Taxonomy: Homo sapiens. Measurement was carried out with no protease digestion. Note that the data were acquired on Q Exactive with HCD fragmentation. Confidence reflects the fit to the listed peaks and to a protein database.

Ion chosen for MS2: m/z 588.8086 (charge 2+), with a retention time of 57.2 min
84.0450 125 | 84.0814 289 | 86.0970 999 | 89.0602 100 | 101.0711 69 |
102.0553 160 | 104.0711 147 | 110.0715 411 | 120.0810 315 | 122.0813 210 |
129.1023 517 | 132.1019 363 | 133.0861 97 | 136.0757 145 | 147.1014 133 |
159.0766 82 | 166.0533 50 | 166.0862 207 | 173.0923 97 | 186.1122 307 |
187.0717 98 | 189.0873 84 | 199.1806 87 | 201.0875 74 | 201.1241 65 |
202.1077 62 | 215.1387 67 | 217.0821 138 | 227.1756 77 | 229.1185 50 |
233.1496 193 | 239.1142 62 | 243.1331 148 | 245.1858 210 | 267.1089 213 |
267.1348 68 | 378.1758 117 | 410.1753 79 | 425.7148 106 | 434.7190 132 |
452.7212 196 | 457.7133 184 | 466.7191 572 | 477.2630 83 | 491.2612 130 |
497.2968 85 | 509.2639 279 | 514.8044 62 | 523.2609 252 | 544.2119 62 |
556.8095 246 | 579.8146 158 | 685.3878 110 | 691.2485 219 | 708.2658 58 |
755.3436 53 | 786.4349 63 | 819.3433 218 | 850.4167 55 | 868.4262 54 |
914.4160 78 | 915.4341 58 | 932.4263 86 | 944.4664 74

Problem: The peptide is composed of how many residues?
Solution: A total of 9 residues.

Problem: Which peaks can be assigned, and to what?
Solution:
m/z 132.1019: y1
m/z 245.1858: y2
m/z 267.1089: b2
m/z 544.2119: b4
m/z 691.2485: b5
m/z 819.3433: b6
m/z 410.1753: b6²⁺
m/z 932.4263: b7
m/z 466.7191: b7²⁺
m/z 523.2609: b8²⁺
m/z 227.1756: y2-H2O
m/z 755.3436: b6-CH4SO
m/z 868.4262: b7-CH4SO
m/z 914.4160: b7-H2O
m/z 457.7133: b7-H2O²⁺
m/z 239.1142: a2
m/z 556.8095: precursor-CH4SO²⁺
m/z 84.0450: Imm-E-H2O
m/z 84.0814: Imm-K-NH3
m/z 86.0970: Imm-L/I
m/z 102.0553: Imm-E
m/z 110.0715: Imm-H
m/z 136.0757: Imm-Y

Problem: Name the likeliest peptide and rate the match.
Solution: HENYM(ox)KILL
How sure: firm
Other candidates: none close

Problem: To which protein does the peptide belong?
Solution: Protein-L-isoaspartate O-methyltransferase domain-containing protein 1 (PCMTD1, Q96MG8), residues 173 to 181.

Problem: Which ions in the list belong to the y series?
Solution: y1 and y2.

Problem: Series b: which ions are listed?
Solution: b2, b4, b5, b6, b7 and b8.

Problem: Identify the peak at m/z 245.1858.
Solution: Peak at m/z 245.1858, assigned y2: the last 2 residues (LL), charge 1+.